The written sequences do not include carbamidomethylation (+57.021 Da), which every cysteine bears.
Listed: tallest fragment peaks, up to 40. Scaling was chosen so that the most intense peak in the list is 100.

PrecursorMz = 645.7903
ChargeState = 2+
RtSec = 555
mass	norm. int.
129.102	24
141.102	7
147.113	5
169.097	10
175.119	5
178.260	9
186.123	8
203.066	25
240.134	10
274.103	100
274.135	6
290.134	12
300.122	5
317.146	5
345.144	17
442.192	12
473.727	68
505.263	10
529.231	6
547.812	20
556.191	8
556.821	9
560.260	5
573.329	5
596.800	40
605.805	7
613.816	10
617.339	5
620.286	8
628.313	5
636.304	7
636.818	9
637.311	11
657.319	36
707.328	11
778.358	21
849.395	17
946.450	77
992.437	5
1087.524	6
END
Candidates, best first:
- SDAAPAASDSKPSS | 0.99
Modifications: none
Elemental formula: C51H83N15O24
Precursor error: -5.8 ppm
Backbone bonds with an ion: 9 of 13
Organism: Mus musculus
Measured neutral mass: 1289.566 Da
Cleavage: one end was not made by the enzyme
Stretches of unproven order: S1-D2, S10-K11, P12-S14
Peak assignments: 290.134 y3 | 505.263 y5 | 620.286 y6 | 707.328 y7 | 778.358 y8 | 849.395 y9 | 946.450 y10 | 473.727 y10^2 | 203.066 b2 | 274.103 b3 | 345.144 b4 | 442.192 b5 | 317.146 a4 | 141.102 int. AP-CO | 169.097 int. AP | 240.134 int. AAP

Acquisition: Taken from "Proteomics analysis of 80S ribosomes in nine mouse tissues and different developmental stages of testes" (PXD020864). Origin (species): Mus musculus. Conditions of this sample: material: brain; time: adult; extract: 80S ribosome (monosome) proteins. Digestion enzyme: trypsin. Precursors were fragmented using HCD; instrument: Orbitrap Fusion Lumos.